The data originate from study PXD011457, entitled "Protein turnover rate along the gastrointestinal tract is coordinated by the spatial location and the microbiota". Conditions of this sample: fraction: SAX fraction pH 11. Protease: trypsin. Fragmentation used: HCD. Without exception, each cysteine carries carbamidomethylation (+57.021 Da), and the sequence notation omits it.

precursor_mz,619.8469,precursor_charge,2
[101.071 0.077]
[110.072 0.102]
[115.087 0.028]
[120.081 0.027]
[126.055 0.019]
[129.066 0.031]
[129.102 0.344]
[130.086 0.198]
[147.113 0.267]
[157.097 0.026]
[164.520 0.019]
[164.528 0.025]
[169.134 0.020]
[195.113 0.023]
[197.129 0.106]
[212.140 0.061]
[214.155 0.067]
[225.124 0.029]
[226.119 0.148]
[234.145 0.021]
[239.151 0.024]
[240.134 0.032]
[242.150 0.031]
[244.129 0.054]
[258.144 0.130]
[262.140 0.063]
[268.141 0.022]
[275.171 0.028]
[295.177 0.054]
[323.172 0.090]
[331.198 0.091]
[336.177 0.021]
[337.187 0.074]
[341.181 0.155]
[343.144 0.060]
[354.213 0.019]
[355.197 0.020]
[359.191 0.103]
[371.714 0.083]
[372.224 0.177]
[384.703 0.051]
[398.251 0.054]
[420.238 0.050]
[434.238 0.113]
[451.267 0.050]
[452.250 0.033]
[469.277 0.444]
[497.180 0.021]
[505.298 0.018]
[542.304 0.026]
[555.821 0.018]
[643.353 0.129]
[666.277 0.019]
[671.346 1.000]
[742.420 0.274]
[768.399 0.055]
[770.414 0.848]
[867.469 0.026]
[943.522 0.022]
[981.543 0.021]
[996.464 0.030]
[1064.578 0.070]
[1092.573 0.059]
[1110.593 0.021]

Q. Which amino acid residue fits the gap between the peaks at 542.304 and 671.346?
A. Subtraction gives 129.042, which matches the residue mass of glutamate (E) (129.043).

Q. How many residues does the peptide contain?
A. 11 amino acid residues.

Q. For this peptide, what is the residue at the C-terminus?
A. Lysine, K.

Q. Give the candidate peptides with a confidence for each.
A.
1. LQRSGEVPPQK [almost certain, 99%]

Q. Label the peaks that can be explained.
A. 101.07 (immonium Q), 129.10 (y1-H2O), 130.09 (y1-NH3), 147.11 (y1), 169.13 (internal VP-CO), 195.11 (internal PP), 197.13 (internal VP), 214.16 (a2), 225.12 (b2-NH3), 226.12 (internal PQ), 242.15 (b2), 258.14 (y2-NH3), 275.17 (y2), 323.17 (internal PPQ), 336.18 (b6++), 354.21 (y3-H2O), 355.20 (y3-NH3), 372.22 (y3), 398.25 (b3), 434.24 (b8++), 451.27 (y4-H2O), 452.25 (y4-NH3), 469.28 (y4), 542.30 (b5), 643.35 (a6), 671.35 (b6), 742.42 (a7), 770.41 (b7), 867.47 (b8), 1064.58 (a10), 1092.57 (b10)

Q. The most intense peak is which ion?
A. The signal at m/z 671.346 corresponds to b6, namely the first 6 residues (LQRSGE), charge 1+.

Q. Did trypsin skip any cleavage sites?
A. 1, C-terminal to R3.